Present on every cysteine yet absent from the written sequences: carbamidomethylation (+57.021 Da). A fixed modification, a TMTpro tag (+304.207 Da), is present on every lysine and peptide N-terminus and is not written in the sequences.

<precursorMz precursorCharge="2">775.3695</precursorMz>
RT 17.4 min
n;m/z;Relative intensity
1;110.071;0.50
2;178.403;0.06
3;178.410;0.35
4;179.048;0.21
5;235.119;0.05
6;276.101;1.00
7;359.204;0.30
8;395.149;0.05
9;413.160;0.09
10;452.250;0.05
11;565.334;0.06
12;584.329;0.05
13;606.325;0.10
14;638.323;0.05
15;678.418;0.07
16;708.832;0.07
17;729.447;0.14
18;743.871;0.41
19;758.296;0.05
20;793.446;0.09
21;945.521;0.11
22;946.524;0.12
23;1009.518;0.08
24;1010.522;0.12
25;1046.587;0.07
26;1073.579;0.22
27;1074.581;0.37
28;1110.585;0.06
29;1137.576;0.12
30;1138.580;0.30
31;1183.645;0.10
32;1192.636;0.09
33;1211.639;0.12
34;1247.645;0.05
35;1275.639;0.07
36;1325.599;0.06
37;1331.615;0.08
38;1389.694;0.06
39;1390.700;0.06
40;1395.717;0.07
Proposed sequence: M(+15.99)LLDSEQHPC
Certainty: firm
Molecular formula: C58[13C]7H105N15[15N]2O22S2
Matched intensity: 48%
Precursor neutral mass: 1548.724 Da
Termini: one end was not made by the enzyme
Order not fixed by the main ion series: S5-E6
Peaks accounted for:
ion	m/z
y2	276.10
imm(H)	110.07
b7-CH4SO	1073.58
y1	179.05
b4-CH4SO	729.45
b6-CH4SO M+1	946.52
b7	1137.58
b6-CH4SO	945.52
y3	413.16
b4	793.45
b6	1009.52
b3	678.42
b2	565.33
b1	452.25
y3-H2O	395.15

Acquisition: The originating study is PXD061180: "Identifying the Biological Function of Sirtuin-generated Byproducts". The sample was prepared from Homo sapiens. Sample conditions: strain: HCT116; material: cell lysate; extract: soluble fraction after 48-58 °C heat gradient; multiplexed treatments: water control, O-acetyl-ADP-ribose, ADP-ribose, nicotinamide, NAD, AMP (1 mM each). Enzymatic digestion was performed using trypsin. Setup: Orbitrap Fusion Lumos, HCD.